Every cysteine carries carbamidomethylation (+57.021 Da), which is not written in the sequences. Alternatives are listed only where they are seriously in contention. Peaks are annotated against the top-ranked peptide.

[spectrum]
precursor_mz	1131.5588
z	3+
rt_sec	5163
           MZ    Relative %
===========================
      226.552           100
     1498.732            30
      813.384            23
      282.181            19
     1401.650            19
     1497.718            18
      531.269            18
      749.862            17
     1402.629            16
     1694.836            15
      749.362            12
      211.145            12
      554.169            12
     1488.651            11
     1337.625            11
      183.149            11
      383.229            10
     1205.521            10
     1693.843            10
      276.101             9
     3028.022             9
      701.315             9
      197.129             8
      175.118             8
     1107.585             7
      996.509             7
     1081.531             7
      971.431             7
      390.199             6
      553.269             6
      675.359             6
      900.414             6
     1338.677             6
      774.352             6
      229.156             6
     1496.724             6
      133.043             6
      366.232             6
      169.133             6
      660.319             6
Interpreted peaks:
| m/z | ion |
|---|---|
| 813.384 | y6 |
| 1401.650 | y12 |
| 1488.651 | y13 |
| 1205.521 | y10 |
| 701.315 | y12++ |
| 1107.585 | b9 |
| 996.509 | b17++ |
| 971.431 | y8 |
| 390.199 | y3 |
| 553.269 | y4 |
| 900.414 | y7 |
Sequence: KKM(+15.99)IDTLFNGLAIEQWSPVSM(+15.99)ASPYYNEK
Posterior probability: 0.90
Modifications: oxidation on M3 and oxidation on M21
Elemental formula: C153H234N36O47S2
Mass error: +2.3 ppm
Source protein: ABC-type dipeptide transport system, periplasmic component (Ferpe_1837, H9UEE5)
Residues whose order the peaks leave open: K1-N9, G10-W16, P18-V19, S20-M21, P24-Y25, N27-K29

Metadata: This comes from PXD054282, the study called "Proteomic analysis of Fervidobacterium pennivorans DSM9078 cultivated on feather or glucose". Organism(s): Fervidobacterium pennivorans DSM 9078. The peptides result from digestion with trypsin. Instrument for these spectra: Orbitrap Exploris 480.